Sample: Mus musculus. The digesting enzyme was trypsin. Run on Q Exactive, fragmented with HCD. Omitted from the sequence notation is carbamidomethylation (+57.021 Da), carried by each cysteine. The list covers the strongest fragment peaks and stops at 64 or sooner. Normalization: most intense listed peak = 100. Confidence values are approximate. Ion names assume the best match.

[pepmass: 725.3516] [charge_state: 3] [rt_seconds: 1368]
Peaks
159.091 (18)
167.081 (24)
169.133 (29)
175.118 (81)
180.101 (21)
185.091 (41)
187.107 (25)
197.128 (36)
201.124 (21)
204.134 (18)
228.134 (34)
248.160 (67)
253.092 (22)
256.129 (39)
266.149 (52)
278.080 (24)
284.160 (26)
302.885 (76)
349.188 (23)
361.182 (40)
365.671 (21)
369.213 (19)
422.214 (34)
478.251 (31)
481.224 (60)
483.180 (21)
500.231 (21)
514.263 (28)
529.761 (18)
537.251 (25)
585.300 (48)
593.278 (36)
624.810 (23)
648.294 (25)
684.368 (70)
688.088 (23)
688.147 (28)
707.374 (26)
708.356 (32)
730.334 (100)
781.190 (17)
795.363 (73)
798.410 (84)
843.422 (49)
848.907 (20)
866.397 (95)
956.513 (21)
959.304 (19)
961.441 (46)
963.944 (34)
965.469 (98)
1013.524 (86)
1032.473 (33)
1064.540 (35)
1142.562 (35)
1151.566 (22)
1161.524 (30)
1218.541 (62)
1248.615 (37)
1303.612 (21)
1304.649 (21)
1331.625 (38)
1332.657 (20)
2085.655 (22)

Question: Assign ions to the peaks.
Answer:
- 248.160: y2
- 478.251: y4
- 593.278: y5
- 730.334: y6
- 365.671: y6 2+
- 843.422: y7
- 422.214: y7 2+
- 956.513: y8
- 1013.524: y9
- 1142.562: y10
- 514.263: b4
- 585.300: b5
- 684.368: b6
- 798.410: b7
- 961.441: b8
- 481.224: b8 2+
- 1032.473: b9
- 1161.524: b10
- 1218.541: b11
- 1331.625: b12
- 848.907: b15 2+
- 963.944: b17 2+
- 180.101: y3-H2O 2+
- 253.092: internal-HD
- 278.080: internal-NM[Dioxidation]
- 483.180: internal-HDTE

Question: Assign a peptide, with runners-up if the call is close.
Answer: ERVEAVNM[Dioxidation]AEGIIHDTETK - 90%

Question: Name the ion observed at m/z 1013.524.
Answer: The m/z 1013.524 peak is y9, meaning the last 9 residues (GIIHDTETK), charge 1+.

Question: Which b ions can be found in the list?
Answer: b4, b5, b6, b7, b8, b9, b10, b11, b12, b15 and b17.

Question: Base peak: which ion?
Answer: The ion y6 gives the peak at m/z 730.334; it corresponds to the last 6 residues (HDTETK), charge 1+.

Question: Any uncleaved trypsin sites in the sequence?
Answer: 1 skipped, after R2.